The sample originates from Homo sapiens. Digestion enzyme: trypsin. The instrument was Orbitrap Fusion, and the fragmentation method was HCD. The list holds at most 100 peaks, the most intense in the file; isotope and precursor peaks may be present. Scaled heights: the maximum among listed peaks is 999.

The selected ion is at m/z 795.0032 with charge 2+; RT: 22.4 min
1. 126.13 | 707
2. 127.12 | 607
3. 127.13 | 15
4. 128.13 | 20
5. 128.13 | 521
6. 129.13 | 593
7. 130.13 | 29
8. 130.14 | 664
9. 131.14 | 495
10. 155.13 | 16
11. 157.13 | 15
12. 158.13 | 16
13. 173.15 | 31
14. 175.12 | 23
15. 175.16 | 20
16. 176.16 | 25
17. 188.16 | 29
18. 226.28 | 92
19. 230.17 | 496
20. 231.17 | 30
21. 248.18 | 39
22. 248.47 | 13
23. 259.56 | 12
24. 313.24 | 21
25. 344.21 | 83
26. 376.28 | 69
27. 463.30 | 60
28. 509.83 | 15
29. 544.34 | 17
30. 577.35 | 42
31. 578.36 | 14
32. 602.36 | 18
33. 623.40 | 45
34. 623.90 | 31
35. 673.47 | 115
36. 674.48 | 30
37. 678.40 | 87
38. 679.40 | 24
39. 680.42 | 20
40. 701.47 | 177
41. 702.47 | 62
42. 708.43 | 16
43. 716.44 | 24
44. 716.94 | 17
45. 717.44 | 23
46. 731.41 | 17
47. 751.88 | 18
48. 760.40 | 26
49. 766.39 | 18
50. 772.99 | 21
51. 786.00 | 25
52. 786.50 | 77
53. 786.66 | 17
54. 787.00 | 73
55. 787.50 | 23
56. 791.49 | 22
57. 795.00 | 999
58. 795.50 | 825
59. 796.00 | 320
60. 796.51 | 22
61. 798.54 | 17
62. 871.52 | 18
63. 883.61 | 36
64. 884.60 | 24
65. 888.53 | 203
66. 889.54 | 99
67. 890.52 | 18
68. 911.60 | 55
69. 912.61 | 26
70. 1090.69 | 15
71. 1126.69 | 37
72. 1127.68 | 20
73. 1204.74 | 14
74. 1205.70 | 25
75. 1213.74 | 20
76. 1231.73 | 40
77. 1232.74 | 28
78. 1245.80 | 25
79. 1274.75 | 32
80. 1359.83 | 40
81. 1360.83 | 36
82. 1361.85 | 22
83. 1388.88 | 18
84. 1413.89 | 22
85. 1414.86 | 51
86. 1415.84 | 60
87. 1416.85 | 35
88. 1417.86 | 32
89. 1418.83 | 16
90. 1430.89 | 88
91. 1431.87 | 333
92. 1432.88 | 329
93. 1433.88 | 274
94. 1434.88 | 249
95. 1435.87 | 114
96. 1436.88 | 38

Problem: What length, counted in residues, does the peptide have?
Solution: A total of 8 residues.

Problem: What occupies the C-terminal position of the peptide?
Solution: Residue: lysine (K).

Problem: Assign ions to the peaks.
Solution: 126.13 is tag reporter; 127.12 is tag reporter; 127.13 is tag reporter; 128.13 is tag reporter; 128.13 is tag reporter; 129.13 is tag reporter; 130.13 is tag reporter; 130.14 is tag reporter; 131.14 is tag reporter; 230.17 is whole tag; 231.17 is whole tag isotope; 344.21 is b1; 376.28 is y1; 463.30 is y2; 577.35 is y3; 578.36 is y3 isotope; 623.40 is y7++; 673.47 is a2; 674.48 is a2 isotope; 678.40 is y4; 679.40 is y4 isotope; 701.47 is b2; 702.47 is b2 isotope; 786.00 is parent-H2O++; 786.50 is parent-NH3++; 787.00 is parent-NH3++ isotope; 787.50 is parent-NH3++ 2nd isotope; 791.49 is y5; 795.00 is parent++; 795.50 is parent++ isotope; 796.00 is parent++ 2nd isotope; 796.51 is parent++ 3rd isotope; 798.54 is b3; 871.52 is y6-NH3; 883.61 is a4; 888.53 is y6; 889.54 is y6 isotope; 911.60 is b4; 912.61 is b4 isotope; 1126.69 is b6; 1213.74 is b7; 1245.80 is y7

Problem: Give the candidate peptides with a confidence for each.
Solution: {"(tmt)-NK(tmt)PITNSK(tmt)": "almost certain"}

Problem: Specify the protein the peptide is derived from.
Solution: Eukaryotic translation initiation factor 2A (EIF2A, Q9BY44), residues 453 to 460.